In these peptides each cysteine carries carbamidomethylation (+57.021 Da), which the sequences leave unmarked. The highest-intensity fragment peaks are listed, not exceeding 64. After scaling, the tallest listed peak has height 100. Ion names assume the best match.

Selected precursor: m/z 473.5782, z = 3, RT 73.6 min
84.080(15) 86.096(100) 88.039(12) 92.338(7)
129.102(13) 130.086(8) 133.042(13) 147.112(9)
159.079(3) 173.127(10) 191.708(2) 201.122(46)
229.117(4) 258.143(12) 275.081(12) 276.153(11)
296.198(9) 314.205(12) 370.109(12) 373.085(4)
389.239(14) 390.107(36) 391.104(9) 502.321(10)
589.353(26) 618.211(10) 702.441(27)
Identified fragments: 147.112 is y1, 276.153 is y2, 389.239 is y3, 502.321 is y4, 589.353 is y5, 702.441 is y6, 229.117 is b2, 618.211 is b5, 129.102 is y1-H2O, 130.086 is y1-NH3, 258.143 is y2-H2O, 88.039 is a1, 201.122 is a2, 275.081 is int. CN, 296.198 is int. LSL-H2O, 314.205 is int. LSL, 390.107 is int. CND, 84.080 is imm. K-NH3, 86.096 is imm. L/I, 133.042 is imm. C(cam)
Call: DICNDVLSLLEK (secure)
Chemical formula: C60H103N15O22S
Theoretical neutral mass: 1417.7123 Da
Bonds covered: 8 of 11
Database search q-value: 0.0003
Species: Mus musculus
Order not fixed by the main ion series: D1-I2, C3-D5

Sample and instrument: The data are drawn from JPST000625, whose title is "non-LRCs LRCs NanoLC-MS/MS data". The analysed material came from Mus musculus. Experimental condition: material: neural progenitor cells (CD133+CD24–), lateral ganglionic eminence; genotype: Tet-on H2B-GFP transgenic; treatment: doxycycline pulse at E9.5; time: embryonic day 17.5. Peptides were generated by digestion with trypsin. Instrument of acquisition: Q Exactive.